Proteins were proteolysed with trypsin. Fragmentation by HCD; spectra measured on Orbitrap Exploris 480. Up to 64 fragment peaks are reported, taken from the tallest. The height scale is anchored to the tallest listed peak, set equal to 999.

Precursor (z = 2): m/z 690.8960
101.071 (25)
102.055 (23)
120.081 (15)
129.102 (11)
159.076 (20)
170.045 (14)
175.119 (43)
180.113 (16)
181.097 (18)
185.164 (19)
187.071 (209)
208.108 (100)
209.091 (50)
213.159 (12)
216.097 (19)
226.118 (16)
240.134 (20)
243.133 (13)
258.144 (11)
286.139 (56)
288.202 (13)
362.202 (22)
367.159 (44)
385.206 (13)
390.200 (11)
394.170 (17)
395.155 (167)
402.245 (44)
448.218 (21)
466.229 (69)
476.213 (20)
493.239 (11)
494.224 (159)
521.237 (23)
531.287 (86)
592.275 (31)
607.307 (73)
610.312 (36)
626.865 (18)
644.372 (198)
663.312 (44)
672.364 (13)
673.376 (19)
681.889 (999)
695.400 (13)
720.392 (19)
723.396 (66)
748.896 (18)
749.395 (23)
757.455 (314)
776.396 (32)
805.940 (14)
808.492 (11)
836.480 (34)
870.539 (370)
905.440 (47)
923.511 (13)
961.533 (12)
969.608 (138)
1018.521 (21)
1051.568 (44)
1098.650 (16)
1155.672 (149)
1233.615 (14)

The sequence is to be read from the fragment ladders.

With m/z 690.8960 and charge 2+, the precursor has a neutral mass of 1379.777 Da.

y ladder from the C-terminus, baseline water + proton = 19.018:
y1 175.119: +156.101 = R
y2 288.202: +113.083 = L/I
y3 402.245: +114.043 = N
y4 531.287: +129.042 = E
y5 644.372: +113.085 = L/I
y6 757.455: +113.083 = L/I
y7 870.539: +113.084 = L/I
y8 969.608: +99.069 = V
y9 1098.650: +129.042 = E
y10 1155.672: +57.022 = G
What is left from the last y ion to MH+: 225.11 = a gap, perhaps P + Q

So far the sequence reads (225.11 Da)GEVLLLENLR, with masses in place of the unread parts. Leu and Ile weigh the same, so both are written L.

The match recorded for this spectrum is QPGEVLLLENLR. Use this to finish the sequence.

225.11 Da is QP, whose residues add up to 225.111.
Calculated mass 1379.777 Da; observed 1379.777 Da.

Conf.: 0.99
Peak assignments:
| m/z | ion |
|---|---|
| 101.07 | a1 |
| 102.06 | immonium E |
| 159.08 | int GE-CO |
| 175.12 | y1 |
| 185.16 | int VL-CO |
| 187.07 | int GE |
| 208.11 | b2-H2O |
| 209.09 | b2-NH3 |
| 213.16 | int VL |
| 226.12 | b2 |
| 243.13 | int LE |
| 286.14 | int GEV |
| 288.20 | y2 |
| 394.17 | b4-H2O |
| 395.16 | b4-NH3 |
| 402.25 | y3 |
| 493.24 | b5-H2O |
| 494.22 | b5-NH3 |
| 531.29 | y4 |
| 607.31 | b6-NH3 |
| 626.87 | y11(2+) |
| 644.37 | y5 |
| 681.89 | prec-H2O(2+) |
| 720.39 | b7-NH3 |
| 757.46 | y6 |
| 870.54 | y7 |
| 961.53 | b9-H2O |
| 969.61 | y8 |
| 1098.65 | y9 |
| 1155.67 | y10 |